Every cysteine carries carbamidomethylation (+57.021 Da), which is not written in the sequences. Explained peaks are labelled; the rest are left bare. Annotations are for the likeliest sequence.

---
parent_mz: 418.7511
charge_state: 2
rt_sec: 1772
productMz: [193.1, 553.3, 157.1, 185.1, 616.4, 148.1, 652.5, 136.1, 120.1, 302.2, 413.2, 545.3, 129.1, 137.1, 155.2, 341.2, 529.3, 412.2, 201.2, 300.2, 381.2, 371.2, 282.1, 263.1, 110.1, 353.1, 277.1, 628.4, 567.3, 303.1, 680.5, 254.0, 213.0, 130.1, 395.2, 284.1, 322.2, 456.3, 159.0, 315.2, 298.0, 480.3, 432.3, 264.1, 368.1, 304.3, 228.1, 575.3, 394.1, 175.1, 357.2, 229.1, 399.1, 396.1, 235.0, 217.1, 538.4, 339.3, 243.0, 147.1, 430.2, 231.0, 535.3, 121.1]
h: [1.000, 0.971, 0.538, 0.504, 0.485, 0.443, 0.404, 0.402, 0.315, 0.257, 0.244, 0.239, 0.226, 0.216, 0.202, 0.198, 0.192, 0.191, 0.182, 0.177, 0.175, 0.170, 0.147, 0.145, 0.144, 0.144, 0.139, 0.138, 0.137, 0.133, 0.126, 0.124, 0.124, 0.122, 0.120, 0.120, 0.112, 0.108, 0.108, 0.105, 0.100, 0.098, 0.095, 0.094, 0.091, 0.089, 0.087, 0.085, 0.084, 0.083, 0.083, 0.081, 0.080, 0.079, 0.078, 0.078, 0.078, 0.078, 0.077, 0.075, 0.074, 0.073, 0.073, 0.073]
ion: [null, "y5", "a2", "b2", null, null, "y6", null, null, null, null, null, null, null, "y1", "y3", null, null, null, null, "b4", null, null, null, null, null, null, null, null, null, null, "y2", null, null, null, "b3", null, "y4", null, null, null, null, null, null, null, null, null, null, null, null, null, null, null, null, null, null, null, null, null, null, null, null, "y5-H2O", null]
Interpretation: ALVPDSVK(+8.01) [very strong]
Formula: C31[13C]6H65N7[15N]2O12 | Theoretical neutral mass: 835.4895 Da | Error: -2.2 ppm | Protein: Transcription and mRNA export factor ENY2 (ENY2, Q9NPA8) | Protein's organism: Homo sapiens | Measured neutral mass: 835.488 Da | Order not shown by the fragments: A1-L2

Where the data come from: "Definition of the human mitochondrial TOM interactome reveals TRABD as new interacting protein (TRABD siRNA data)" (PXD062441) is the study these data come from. Sample source (organism): Homo sapiens. Proteins were subjected to digestion with trypsin. How were the spectra acquired? On Orbitrap Ascend, using HCD. MS2 resolution: low (0.5 m/z tolerance).